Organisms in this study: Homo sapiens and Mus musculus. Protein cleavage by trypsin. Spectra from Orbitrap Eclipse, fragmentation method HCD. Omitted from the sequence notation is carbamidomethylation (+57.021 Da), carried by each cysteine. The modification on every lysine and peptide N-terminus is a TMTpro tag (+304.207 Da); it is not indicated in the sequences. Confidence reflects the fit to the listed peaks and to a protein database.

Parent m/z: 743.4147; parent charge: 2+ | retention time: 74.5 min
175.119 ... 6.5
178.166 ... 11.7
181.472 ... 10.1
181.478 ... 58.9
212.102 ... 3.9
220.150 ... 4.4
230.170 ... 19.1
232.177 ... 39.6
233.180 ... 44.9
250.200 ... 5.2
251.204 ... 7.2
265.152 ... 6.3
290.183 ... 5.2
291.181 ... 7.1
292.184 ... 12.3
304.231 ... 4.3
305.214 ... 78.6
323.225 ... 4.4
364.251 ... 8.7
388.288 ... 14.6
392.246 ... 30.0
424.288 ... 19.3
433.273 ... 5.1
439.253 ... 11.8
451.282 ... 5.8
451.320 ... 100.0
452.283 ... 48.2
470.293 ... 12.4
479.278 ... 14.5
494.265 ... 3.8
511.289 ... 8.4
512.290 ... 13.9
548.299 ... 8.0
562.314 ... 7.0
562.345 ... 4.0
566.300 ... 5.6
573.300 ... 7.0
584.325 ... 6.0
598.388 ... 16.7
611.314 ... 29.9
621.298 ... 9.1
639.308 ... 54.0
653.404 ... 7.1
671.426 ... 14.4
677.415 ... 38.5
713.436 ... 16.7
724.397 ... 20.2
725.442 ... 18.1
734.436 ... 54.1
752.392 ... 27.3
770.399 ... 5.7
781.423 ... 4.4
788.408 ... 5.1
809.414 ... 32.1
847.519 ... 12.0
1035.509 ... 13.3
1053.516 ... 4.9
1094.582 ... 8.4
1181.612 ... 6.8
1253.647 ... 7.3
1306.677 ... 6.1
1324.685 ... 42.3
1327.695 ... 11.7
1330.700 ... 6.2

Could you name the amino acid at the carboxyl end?
K, lysine.

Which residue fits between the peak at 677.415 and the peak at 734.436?
The interval measures 57.021 and matches glycine (G), residue mass 57.021.

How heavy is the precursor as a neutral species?
Taking the proton mass 1.00728 off the m/z and then multiplying by 2 gives 1484.815 Da.

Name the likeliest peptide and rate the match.
SSCLGPEK (99%)

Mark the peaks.
mz,ion
451.320,y1
677.415,y3
734.436,y4
847.519,y5
1094.582,y7
392.246,b1
479.278,b2
639.308,b3
752.392,b4
809.414,b5
1035.509,b7
562.345,y2-18
621.298,b3-18
364.251,a1
451.282,a2
611.314,a3
724.397,a4
781.423,a5
305.214,intact tag

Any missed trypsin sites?
None present.

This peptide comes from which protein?
Carbonic anhydrase 4 (Ca4, Q64444, Mus musculus), residues 33 to 40 (other genes whose proteins hold it: 1).